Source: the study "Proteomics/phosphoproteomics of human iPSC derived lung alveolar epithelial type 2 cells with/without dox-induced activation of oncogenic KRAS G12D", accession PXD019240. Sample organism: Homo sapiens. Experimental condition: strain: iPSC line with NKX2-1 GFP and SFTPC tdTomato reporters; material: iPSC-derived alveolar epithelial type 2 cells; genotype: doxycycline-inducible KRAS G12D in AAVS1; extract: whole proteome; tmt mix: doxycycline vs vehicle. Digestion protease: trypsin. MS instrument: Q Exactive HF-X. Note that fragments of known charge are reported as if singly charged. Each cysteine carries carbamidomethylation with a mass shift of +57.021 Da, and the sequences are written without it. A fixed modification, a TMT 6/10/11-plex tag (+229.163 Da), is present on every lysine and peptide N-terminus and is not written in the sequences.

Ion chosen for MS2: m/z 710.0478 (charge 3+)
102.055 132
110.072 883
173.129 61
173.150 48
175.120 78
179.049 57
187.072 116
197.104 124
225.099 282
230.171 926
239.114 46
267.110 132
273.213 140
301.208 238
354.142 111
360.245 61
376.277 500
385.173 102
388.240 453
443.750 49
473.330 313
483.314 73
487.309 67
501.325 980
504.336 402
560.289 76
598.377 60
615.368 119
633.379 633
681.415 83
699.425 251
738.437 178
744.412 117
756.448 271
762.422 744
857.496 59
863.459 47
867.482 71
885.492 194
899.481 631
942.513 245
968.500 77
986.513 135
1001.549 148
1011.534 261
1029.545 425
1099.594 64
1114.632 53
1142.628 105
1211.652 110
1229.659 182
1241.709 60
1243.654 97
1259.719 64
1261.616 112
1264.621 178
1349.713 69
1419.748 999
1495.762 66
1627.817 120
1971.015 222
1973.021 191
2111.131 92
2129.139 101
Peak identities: 102.055 -> Imm-E; 110.072 -> Imm-H; 187.072 -> int(GE); 197.104 -> int(SH-CO); 225.099 -> int(SH); 230.171 -> whole tag; 239.114 -> int(HE-CO); 267.110 -> int(HE); 273.213 -> a(1); 301.208 -> b(1); 354.142 -> int(SHE); 360.245 -> a(2); 376.277 -> y(1); 385.173 -> int(PTGE); 388.240 -> b(2); 473.330 -> a(3); 483.314 -> b(3)-H2O; 487.309 -> y(2)-NH3; 501.325 -> b(3); 504.336 -> y(2); 598.377 -> b(4); 615.368 -> y(3)-H2O; 633.379 -> y(3); 681.415 -> b(5)-H2O; 699.425 -> b(5); 738.437 -> b(6)-H2O; 744.412 -> y(4)-H2O; 756.448 -> b(6); 762.422 -> y(4); 857.496 -> a(7); 867.482 -> b(7)-H2O; 885.492 -> b(7); 899.481 -> y(5); 942.513 -> b(8); 968.500 -> y(6)-H2O; 986.513 -> y(6); 1001.549 -> a(9); 1011.534 -> b(9)-H2O; 1029.545 -> b(9); 1099.594 -> y(7); 1114.632 -> a(10); 1142.628 -> b(10); 1211.652 -> b(11)-H2O; 1229.659 -> b(11); 1243.654 -> y(9); 1495.762 -> b(13); 1627.817 -> y(13)
Ranked matches:
1. ASLPTGEGSISHEEQK - 99%
Mods: only the fixed ones
Formula: C85[13C]8H152N22[15N]2O32
Mass error: +0.1 ppm
Intensity explained: 82%
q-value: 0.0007
Organism: Homo sapiens
Observed mass: 2127.122 Da
Order not fixed by the main ion series: none